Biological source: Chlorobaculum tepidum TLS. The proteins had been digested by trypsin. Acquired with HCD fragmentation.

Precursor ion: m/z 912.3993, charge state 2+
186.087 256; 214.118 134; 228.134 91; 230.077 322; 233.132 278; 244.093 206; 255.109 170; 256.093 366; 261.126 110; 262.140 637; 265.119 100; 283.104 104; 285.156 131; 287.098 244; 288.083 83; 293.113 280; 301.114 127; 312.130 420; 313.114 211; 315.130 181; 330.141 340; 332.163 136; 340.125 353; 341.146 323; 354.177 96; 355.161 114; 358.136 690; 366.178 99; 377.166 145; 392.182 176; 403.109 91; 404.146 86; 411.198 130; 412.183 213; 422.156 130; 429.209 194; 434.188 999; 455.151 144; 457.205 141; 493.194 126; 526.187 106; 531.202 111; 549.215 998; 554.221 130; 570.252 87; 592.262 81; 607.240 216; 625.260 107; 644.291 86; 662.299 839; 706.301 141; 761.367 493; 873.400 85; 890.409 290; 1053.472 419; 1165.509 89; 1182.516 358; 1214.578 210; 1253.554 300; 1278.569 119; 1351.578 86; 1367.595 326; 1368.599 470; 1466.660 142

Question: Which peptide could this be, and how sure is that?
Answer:
1. GGDGAVNAEYEVIDGDDK - secure

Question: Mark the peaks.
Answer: 434.188 y(4), 549.215 y(5), 662.299 y(6), 358.136 b(5), 262.140 y(2), 761.367 y(7), 1368.599 y(12) iso1, 1053.472 y(9), 1182.516 y(10), 340.125 b(5)-H2O, 330.141 a(5), 1367.595 y(12), 230.077 b(3), 1253.554 y(11), 890.409 y(8), 293.113 internal-EY, 186.087 internal-NA, 287.098 b(4), 244.093 internal-DGA, 429.209 a(6), 315.130 internal-NAE, 392.182 internal-YEV, 377.166 y(3), 1466.660 y(13), 457.205 b(6), 214.118 internal-VN, 285.156 internal-AVN, 554.221 b(7)-NH3, 422.156 internal-EYE, 301.114 internal-GDGA, 493.194 internal-AEYE, 531.202 y(5)-H2O, 625.260 b(8)-NH3, 265.119 internal-EY-CO, 403.109 internal-DGDD, 228.134 internal-GAV, 404.146 internal-EYE-H2O, 644.291 y(6)-H2O, 288.083 internal-DGD